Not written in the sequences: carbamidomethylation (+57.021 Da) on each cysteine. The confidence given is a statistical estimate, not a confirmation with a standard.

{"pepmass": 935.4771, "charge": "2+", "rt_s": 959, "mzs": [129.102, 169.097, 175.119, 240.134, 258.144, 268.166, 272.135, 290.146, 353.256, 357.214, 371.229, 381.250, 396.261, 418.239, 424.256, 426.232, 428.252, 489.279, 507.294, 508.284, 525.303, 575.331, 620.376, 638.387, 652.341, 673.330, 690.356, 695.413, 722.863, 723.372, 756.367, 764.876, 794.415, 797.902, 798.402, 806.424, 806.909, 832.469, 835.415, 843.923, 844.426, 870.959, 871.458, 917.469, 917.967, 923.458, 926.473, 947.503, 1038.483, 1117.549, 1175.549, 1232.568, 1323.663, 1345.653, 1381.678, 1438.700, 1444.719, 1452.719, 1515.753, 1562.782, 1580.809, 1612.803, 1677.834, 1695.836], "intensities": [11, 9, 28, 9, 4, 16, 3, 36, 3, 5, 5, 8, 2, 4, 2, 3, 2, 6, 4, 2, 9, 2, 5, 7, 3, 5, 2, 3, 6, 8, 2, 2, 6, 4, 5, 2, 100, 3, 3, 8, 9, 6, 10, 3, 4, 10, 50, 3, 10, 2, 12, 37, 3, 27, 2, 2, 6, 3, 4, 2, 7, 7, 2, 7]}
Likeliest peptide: EKPAVLGHDEAAYAKN[+0.9840]R
Conf.: 0.99
Modified residues: deamidation on N16 | Theoretical neutral mass: 1868.9381 Da | Precursor error: +0.8 ppm | Share of listed intensity explained: 87% | Protein match: Peptidoglycan-associated lipoprotein (pal, A0A6L9JI69) | Neutral mass: 1868.940 Da | Order not fixed by the main ion series: none
Ions assigned: 806.909 is y15^2+, 926.473 is precursor-H2O^2+, 1232.568 is y11, 290.146 is y2, 175.119 is y1, 1345.653 is y12, 268.166 is internal-PAV, 1175.549 is y10, 1038.483 is y9, 923.458 is y8, 871.458 is y16^2+ isotope, 169.097 is internal-PA, 525.303 is b5, 240.134 is b2-H2O, 723.372 is y6, 381.250 is internal-PAVL, 638.387 is b6, 1612.803 is y15, 1580.809 is b15, 1695.836 is b16, 870.959 is y16^2+, 1444.719 is y13, 489.279 is y4, 722.863 is y13^2+, 794.415 is y7, 798.402 is y15-NH3^2+, 620.376 is b6-H2O, 673.330 is y12^2+, 797.902 is y15-H2O^2+, 418.239 is y3, 258.144 is b2, 507.294 is b5-H2O, 1515.753 is y14, 652.341 is y5, 426.232 is b4, 272.135 is y2-H2O, 947.503 is b9, 695.413 is b7, 1452.719 is b14, 832.469 is b8, 575.331 is internal-PAVLGH, 1677.834 is b16-H2O, 1381.678 is b13, 396.261 is internal-KPAV

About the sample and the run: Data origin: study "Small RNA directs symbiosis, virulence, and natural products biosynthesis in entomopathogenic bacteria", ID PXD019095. The analysed material came from Photorhabdus laumondii. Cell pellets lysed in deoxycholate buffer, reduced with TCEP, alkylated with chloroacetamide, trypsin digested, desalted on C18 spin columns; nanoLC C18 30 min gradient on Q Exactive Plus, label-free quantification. Proteolysis was carried out with trypsin.